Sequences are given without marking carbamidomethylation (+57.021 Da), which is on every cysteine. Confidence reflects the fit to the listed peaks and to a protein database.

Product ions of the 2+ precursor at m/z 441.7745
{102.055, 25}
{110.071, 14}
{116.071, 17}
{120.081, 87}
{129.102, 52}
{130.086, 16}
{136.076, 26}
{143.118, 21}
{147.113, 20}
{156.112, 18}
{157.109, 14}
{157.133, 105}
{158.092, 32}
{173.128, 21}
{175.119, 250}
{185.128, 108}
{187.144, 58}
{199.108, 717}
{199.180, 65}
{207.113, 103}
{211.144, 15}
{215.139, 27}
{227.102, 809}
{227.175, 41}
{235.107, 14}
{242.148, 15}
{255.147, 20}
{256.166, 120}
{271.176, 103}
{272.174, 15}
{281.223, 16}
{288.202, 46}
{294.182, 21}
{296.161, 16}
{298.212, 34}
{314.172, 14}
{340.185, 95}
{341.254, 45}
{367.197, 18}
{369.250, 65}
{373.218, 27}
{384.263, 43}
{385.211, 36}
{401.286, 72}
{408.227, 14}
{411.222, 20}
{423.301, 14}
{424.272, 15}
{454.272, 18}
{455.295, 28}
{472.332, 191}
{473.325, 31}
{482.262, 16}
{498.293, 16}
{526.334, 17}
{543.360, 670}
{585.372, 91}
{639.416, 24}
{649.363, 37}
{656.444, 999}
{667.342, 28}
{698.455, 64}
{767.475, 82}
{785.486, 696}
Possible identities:
1. PEIAALIR, probability 99%
Matched intensity: 81%; Cleavages seen: 7 of 7; Residues the ladder does not order: none
Ions assigned: y1 +R at 175.119 | y2 +I at 288.202 | y3 +L at 401.286 | y5 +AA at 543.360 | y6 +I at 656.444 | y7 +E at 785.486 | b2 +PE at 227.102 | b3 +I at 340.185 | b4 +A at 411.222 | b5 +A at 482.262 | y1-H2O at 157.109 | y1-NH3 at 158.092 | y2-NH3 at 271.176 | y3-NH3 at 384.263 | y4-NH3 at 455.295 | y5-NH3 at 526.334 | y6-NH3 at 639.416 | y7-H2O at 767.475 | a2 at 199.108 | internal IA-CO at 157.133 | internal IA at 185.128 | internal LI-CO at 199.180 | internal LI at 227.175 | internal IAA at 256.166 | internal EIA-H2O at 296.161 | internal ALI at 298.212 | internal EIA at 314.172 | internal IAAL at 369.250 | Imm-E at 102.055

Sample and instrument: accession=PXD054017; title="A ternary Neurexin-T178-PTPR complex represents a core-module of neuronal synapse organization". The study covers Mus musculus and Rattus norvegicus. The peptides result from digestion with trypsin.